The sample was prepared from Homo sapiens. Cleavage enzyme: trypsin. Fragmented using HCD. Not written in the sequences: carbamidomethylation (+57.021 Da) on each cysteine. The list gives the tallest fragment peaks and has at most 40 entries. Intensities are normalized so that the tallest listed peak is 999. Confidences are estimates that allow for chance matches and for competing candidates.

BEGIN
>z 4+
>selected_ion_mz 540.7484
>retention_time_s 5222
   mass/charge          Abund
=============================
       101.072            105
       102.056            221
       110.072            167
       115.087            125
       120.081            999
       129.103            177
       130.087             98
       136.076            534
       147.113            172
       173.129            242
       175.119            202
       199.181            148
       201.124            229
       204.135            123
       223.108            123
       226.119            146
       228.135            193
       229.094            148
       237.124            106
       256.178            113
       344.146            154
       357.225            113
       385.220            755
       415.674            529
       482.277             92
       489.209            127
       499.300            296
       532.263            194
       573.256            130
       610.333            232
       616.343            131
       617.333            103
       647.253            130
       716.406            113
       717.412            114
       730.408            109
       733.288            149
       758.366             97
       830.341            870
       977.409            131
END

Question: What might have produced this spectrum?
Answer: RVEPQTEDDLFPCTCHR
ID confidence: firm
Runners-up: -

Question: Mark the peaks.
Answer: imm(F) at 120.081, y6+ at 830.341, b3+ at 385.220, y6++ at 415.674, b5+ at 610.333, imm(E) at 102.056, y1+ at 175.119, imm(H) at 110.072, DDL internal at 344.146, y5+ at 733.288, PQ internal at 226.119, y7+ at 977.409, y4+ at 573.256, y7++ at 489.209, b2+ at 256.178, a3+ at 357.225, imm(Q) at 101.072, b4+ at 482.277